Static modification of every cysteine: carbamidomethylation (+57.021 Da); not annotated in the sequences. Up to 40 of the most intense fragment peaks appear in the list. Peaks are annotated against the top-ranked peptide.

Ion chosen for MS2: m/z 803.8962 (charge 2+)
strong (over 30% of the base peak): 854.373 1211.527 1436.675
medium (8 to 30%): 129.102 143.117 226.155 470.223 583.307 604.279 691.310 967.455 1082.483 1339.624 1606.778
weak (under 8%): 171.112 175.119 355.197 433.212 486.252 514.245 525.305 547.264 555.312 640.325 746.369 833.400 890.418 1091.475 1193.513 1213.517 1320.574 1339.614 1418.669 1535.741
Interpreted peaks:
175.12	y1+ +R
433.21	y5+
604.28	y8+ +GGG
691.31	y9+ +S
854.37	y10+ +Y
967.46	y11+ +I
1082.48	y12+ +D
1211.53	y13+ +E
1339.62	y14+ +K
1436.68	y15+ +P
1535.74	y16+ +V
171.11	b2+ +AV
525.31	b5+ +PKE
640.33	b6+ +D
1193.51	y13-H2O+
1418.67	y15-H2O+
143.12	a2+
1606.78	prec+
226.16	int. PK
355.20	int. PKE
470.22	int. PKED
486.25	int. KEDI
583.31	int. PKEDI
746.37	int. PKEDIY
Putative IDs:
* AVPKEDIYSGGGGGGSR: 0.99
Mods: none
Calculated mass: 1605.7747 Da
Intensity explained: 90%
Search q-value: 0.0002
Organism: Homo sapiens
Order taken from the database: G13-S16

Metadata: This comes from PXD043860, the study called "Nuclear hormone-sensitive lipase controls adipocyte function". Origin (species): Homo sapiens. The enzyme used for digestion was trypsin. Spectra from Q Exactive. Fragments with a clear isotope pattern were recalculated as singly charged ions.